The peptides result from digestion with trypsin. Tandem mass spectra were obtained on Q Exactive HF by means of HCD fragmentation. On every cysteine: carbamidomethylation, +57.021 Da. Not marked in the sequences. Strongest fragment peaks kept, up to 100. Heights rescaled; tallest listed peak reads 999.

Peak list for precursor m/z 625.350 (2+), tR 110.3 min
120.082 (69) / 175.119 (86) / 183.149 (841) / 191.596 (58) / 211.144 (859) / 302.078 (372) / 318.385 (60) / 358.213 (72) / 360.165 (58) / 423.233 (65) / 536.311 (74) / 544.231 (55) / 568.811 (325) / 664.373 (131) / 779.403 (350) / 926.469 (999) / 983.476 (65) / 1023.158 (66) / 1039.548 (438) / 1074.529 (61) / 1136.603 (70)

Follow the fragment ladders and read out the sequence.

Neutral precursor mass: 1248.685 Da, from m/z 625.350 at charge 2+.

y series (read from the C-terminus; start 19.018, water plus a proton):
y1 175.119: +156.101 = R
y3 423.233: +248.114 = tentatively F + T, order unknown
y4 536.311: +113.078 = L/I
y5 664.373: +128.062 = Q
y6 779.403: +115.030 = D
y7 926.469: +147.066 = F
y8 1039.548: +113.079 = L/I
y9 1136.603: +97.055 = P
From the final y ion to the whole peptide (MH+): 113.09 = L/I

Result: LPLFDQL[gap 248.114]R, incomplete where a mass is shown. Read L as L or I.

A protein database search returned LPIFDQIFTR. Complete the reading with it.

Gap 248.114 -> FT (248.116)
The peptide's calculated mass is 1248.687 Da.

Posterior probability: 0.99
Identified fragments:
m/z 120.082: imm. F
m/z 175.119: y1
m/z 183.149: a2
m/z 211.144: b2
m/z 358.213: PIF internal
m/z 423.233: y3
m/z 536.311: y4
m/z 568.811: y9 2+
m/z 664.373: y5
m/z 779.403: y6
m/z 926.469: y7
m/z 1039.548: y8
m/z 1136.603: y9